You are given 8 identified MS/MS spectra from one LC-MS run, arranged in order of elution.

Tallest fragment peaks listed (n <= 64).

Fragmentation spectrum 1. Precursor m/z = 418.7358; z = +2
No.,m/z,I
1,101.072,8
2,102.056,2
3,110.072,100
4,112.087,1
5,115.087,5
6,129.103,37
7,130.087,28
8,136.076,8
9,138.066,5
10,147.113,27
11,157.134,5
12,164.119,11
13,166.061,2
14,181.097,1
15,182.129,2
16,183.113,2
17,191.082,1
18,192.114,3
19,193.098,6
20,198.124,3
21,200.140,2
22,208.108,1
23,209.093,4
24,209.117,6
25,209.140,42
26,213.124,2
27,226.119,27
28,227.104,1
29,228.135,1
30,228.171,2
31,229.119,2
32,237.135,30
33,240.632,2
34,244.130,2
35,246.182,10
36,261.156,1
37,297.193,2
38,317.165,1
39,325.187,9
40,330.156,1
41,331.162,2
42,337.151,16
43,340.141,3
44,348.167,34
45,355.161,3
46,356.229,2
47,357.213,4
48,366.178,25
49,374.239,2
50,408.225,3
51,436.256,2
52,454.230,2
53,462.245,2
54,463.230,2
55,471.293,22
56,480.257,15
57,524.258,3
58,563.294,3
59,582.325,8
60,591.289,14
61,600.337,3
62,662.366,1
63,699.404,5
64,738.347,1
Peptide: HVEPQVK [0.99]
Formula: C37H61N11O11
Order not shown by the fragments: none
Assigned peaks:
101.072: Q immonium
102.056: E immonium
110.072: H immonium
129.103: y1-H2O
130.087: y1-NH3
147.113: y1
198.124: int(PQ-CO)
200.140: int(QV-CO)
209.093: int(EP-H2O)
209.140: a2
226.119: int(PQ)
227.104: int(EP)
228.135: int(QV)
228.171: y2-H2O
229.119: int(VE)
237.135: b2
246.182: y2
325.187: int(PQV)
337.151: int(EPQ-H2O)
348.167: b3-H2O
355.161: int(EPQ)
356.229: y3-H2O
357.213: y3-NH3
366.178: b3
374.239: y3
454.230: int(VEPQ)
463.230: b4
471.293: y4
563.294: a5
582.325: y5-H2O
591.289: b5
600.337: y5
699.404: y6

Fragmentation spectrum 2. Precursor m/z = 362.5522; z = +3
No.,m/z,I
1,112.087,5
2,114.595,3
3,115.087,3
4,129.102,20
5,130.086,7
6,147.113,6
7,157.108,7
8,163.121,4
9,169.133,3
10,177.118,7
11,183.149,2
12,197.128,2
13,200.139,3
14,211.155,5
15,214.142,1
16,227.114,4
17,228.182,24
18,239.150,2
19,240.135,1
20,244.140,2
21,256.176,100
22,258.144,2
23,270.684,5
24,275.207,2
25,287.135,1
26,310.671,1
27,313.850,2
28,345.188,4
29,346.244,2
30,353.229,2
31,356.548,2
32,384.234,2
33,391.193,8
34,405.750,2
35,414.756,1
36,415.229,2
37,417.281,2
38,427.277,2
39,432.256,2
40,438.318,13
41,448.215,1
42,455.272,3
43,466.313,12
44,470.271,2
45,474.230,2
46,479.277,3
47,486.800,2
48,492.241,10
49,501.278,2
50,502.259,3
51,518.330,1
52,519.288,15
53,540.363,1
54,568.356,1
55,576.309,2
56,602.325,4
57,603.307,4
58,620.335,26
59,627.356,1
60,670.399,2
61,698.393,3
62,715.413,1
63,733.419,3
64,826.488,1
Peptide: RVPLTSREK [0.99]
Formula: C46H84N16O14
Order not shown by the fragments: R1-V2
Assigned peaks:
112.087: R-NH3 immonium
129.102: y1-H2O
130.086: y1-NH3
147.113: y1
169.133: int(VP-CO)
177.118: b3++
197.128: int(VP)
228.182: a2
239.150: b2-NH3
244.140: int(SR)
256.176: b2
258.144: y2-H2O
310.671: y5++
345.188: int(TSR)
353.229: b3
356.548: prec-H2O+++
405.750: b7++
415.229: y3-NH3
432.256: y3
438.318: a4
466.313: b4
470.271: b8++
474.230: int(TSRE)
501.278: y4-H2O
502.259: y4-NH3
519.288: y4
602.325: y5-H2O
603.307: y5-NH3
620.335: y5
715.413: y6-H2O
733.419: y6

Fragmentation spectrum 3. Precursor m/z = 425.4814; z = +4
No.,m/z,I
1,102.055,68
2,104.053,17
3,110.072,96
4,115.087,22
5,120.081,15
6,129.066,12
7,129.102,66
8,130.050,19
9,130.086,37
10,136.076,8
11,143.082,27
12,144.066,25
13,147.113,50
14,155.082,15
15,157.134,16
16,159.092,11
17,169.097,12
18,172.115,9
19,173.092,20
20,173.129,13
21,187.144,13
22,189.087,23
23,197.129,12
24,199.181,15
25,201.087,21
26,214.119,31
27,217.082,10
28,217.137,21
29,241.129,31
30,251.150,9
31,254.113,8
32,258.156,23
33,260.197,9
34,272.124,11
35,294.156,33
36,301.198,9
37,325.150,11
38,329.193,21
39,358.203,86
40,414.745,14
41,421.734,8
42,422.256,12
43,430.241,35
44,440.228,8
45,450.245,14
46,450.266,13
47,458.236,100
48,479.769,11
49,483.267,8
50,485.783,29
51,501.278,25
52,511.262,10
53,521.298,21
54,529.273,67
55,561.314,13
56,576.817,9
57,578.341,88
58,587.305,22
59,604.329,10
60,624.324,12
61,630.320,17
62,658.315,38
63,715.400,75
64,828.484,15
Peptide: TRAEAEAAAIHGARFK [0.99]
Formula: C73H119N25O22
Order not shown by the fragments: T1-R2, G12-F15
Assigned peaks:
102.055: E immonium
110.072: H immonium
115.087: int(AA-CO)
120.081: F immonium
129.066: int(GA)
129.102: y1-H2O
130.086: y1-NH3
143.082: int(AA)
147.113: y1
173.092: int(AE-CO)
201.087: int(AE)
214.119: int(AAA)
241.129: b2-NH3
251.150: int(IH)
254.113: int(AEA-H2O)
258.156: b2
272.124: int(AEA)
301.198: a3
329.193: b3
358.203: y6++
414.745: y7++
430.241: a4
440.228: b4-H2O
450.266: y8++
458.236: b4
485.783: y9++
501.278: a5
511.262: b5-H2O
521.298: y10++
529.273: b5
561.314: y5-NH3
576.817: y11-H2O++
578.341: y5
630.320: a6
658.315: b6
715.400: y6
828.484: y7

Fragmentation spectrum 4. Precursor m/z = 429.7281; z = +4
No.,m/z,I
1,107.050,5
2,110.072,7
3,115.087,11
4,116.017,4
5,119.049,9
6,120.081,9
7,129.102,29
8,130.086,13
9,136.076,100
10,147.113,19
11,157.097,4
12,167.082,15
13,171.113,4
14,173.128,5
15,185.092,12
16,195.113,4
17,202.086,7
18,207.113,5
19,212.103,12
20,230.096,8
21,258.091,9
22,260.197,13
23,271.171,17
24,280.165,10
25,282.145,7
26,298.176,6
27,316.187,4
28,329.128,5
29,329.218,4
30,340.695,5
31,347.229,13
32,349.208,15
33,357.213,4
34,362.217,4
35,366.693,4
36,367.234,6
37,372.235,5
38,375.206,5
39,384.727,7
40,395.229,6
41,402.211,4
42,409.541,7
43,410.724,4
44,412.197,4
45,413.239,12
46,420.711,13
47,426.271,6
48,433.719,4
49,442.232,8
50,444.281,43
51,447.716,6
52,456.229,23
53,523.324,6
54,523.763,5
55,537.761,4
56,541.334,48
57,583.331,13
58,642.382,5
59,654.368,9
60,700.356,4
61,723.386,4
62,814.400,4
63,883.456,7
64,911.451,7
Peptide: SKRPNPC[Carbamidomethyl]AYTPPSLK [0.99]
Formula: C75H122N22O22S
Order not shown by the fragments: S1-R3, P4-N5
Assigned peaks:
129.102: y1-H2O
130.086: y1-NH3
136.076: Y immonium
147.113: y1
157.097: int(PS-CO)
167.082: int(PS-H2O)
185.092: int(PS)
195.113: b5+++
212.103: int(PN)
230.096: int(PC[Carbamidomethyl]-CO)
258.091: int(PC[Carbamidomethyl])
260.197: y2
271.171: y5++
280.165: int(PSL-H2O)
282.145: int(PPS)
298.176: int(PSL)
329.128: int(PC[Carbamidomethyl]A)
329.218: y3-H2O
340.695: b6++
347.229: y3
372.235: b3
395.229: int(PPSL)
412.197: b7-NH3++
420.711: b7++
426.271: y4-H2O
444.281: y4
447.716: b8-NH3++
456.229: b8++
523.324: y5-H2O
537.761: b9++
541.334: y5
583.331: b5
642.382: y6
883.456: a8
911.451: b8

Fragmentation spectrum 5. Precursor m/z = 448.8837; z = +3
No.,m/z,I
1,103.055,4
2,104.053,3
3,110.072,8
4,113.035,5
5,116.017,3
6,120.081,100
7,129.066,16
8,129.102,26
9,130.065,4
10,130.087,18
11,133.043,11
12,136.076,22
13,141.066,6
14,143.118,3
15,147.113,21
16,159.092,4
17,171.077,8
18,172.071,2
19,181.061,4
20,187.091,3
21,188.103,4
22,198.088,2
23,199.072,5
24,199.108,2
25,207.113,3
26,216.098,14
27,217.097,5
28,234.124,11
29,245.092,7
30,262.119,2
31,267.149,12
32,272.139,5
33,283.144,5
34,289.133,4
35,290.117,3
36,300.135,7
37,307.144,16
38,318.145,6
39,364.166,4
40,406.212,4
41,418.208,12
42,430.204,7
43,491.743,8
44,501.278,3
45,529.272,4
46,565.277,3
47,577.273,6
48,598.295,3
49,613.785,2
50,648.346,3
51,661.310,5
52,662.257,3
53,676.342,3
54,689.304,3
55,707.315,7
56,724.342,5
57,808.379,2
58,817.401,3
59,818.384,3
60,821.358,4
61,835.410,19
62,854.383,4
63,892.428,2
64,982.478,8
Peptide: TNFFGTRDVC[Carbamidomethyl]K [0.99]
Formula: C58H89N17O18S
Order not shown by the fragments: T1-N2, G5-D8
Assigned peaks:
120.081: F immonium
129.102: y1-H2O
130.087: y1-NH3
133.043: C(cam) immonium
147.113: y1
188.103: a2
198.088: b2-H2O
199.072: b2-NH3
216.098: b2
234.124: int(NF-CO)
262.119: int(NF)
289.133: y2-H2O
290.117: y2-NH3
307.144: y2
406.212: y3
418.208: y7++
430.204: int(GTRD)
491.743: y8++
565.277: y9++
613.785: y10-NH3++
817.401: y7-H2O
818.384: y7-NH3
835.410: y7
982.478: y8

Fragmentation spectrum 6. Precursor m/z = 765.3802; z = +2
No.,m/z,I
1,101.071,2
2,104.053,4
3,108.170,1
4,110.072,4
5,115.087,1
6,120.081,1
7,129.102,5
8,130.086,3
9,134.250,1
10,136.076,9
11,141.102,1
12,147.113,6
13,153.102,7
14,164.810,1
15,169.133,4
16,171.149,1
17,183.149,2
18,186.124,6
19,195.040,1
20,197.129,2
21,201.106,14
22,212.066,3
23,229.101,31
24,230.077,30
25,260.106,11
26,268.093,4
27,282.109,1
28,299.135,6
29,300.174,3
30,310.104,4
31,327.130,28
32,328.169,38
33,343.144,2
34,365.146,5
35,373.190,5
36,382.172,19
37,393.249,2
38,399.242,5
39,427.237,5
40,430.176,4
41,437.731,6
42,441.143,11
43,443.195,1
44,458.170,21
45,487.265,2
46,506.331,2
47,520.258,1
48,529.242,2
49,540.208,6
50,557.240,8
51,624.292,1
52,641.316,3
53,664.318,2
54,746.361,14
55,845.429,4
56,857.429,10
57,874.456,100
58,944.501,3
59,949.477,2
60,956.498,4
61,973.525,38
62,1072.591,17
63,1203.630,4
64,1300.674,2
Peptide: DNPMVVPLC[Carbamidomethyl]NRSK [0.99]
Formula: C63H108N20O20S2
Order not shown by the fragments: D1-N2, P7-L8, C9-S12
Assigned peaks:
104.053: M immonium
129.102: y1-H2O
130.086: y1-NH3
147.113: y1
169.133: int(VP-CO)
197.129: int(VP)
201.106: int(PM-CO)
212.066: b2-H2O
229.101: int(PM)
230.077: b2
299.135: a3
310.104: b3-NH3
327.130: b3
328.169: int(PMV)
343.144: int(NPM)
427.237: int(PMVV)
430.176: a4
437.731: y7++
441.143: b4-NH3
458.170: b4
487.265: y8++
529.242: a5
540.208: b5-NH3
557.240: b5
641.316: int(PLC[Carbamidomethyl]NR)
664.318: y5
857.429: y7-NH3
874.456: y7
956.498: y8-NH3
973.525: y8
1072.591: y9
1203.630: y10
1300.674: y11

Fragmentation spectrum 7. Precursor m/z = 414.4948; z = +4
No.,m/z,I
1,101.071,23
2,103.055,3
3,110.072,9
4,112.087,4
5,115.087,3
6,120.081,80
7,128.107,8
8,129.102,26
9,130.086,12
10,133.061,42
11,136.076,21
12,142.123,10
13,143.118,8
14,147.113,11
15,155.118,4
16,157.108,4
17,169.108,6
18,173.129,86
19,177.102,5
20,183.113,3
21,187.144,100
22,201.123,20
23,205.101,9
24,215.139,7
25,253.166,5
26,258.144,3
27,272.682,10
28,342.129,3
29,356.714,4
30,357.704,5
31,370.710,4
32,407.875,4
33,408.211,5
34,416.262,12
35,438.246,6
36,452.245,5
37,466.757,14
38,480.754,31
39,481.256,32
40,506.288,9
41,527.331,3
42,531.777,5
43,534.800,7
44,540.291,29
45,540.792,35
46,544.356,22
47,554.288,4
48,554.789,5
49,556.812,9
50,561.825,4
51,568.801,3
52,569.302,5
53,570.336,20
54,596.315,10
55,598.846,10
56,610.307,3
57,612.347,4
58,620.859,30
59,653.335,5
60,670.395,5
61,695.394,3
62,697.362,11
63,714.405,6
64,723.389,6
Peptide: TITVTPNRIDLRQK [0.90]
Formula: C71H127N23O22
Order not shown by the fragments: T1-I2, P6-D10, L11-Q13
Assigned peaks:
101.071: Q immonium
112.087: R-NH3 immonium
129.102: y1-H2O
130.086: y1-NH3
147.113: y1
187.144: a2
215.139: b2
258.144: y2-NH3
272.682: y4++
527.331: y4-NH3
544.356: y4
561.825: y9-NH3++
570.336: y9++
596.315: int(PNRID)
612.347: y10-NH3++
620.859: y10++
670.395: y11++

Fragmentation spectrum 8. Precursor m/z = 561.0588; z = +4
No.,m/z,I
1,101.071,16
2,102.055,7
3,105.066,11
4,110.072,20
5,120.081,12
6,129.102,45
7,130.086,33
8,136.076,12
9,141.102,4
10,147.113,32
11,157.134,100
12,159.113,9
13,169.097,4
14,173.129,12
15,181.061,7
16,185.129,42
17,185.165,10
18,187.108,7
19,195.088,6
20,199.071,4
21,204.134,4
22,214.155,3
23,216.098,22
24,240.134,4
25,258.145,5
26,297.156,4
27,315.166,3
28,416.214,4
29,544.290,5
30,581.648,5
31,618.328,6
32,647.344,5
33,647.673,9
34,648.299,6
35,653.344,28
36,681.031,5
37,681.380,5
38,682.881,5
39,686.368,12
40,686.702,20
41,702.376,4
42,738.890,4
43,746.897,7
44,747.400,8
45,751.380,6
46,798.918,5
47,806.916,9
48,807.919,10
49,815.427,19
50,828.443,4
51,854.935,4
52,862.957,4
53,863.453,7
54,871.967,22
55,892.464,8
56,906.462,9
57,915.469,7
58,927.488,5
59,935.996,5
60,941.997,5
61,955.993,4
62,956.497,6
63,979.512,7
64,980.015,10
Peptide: ALVSQLHERAQYVRLGGSEK [0.90]
Formula: C97H161N31O30
Order not shown by the fragments: A1-L2, E8-E19
Assigned peaks:
101.071: Q immonium
102.055: E immonium
110.072: H immonium
129.102: y1-H2O
130.086: y1-NH3
136.076: Y immonium
147.113: y1
157.134: a2
159.113: int(VS-CO)
169.097: int(VS-H2O)
185.129: b2
187.108: int(VS)
216.098: int(SQ)
258.145: y2-H2O
297.156: int(VSQ-H2O)
315.166: int(VSQ)
581.648: y15+++
653.344: y17+++
686.368: y18+++
686.702: y18+++ isotope
746.897: y13++
747.400: y13++ isotope
806.916: y14-NH3++
815.427: y14++
862.957: y15-H2O++
863.453: y15-NH3++
871.967: y15++
927.488: y16-NH3++
935.996: y16++
979.512: y17++
980.015: y17++ isotope

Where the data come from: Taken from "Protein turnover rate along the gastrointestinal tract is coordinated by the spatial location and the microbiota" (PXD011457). Origin (species): Mus musculus. The sample: fraction: SAX fraction pH 11. Enzymatic digestion was performed using trypsin. MS2 fragmentation method: HCD.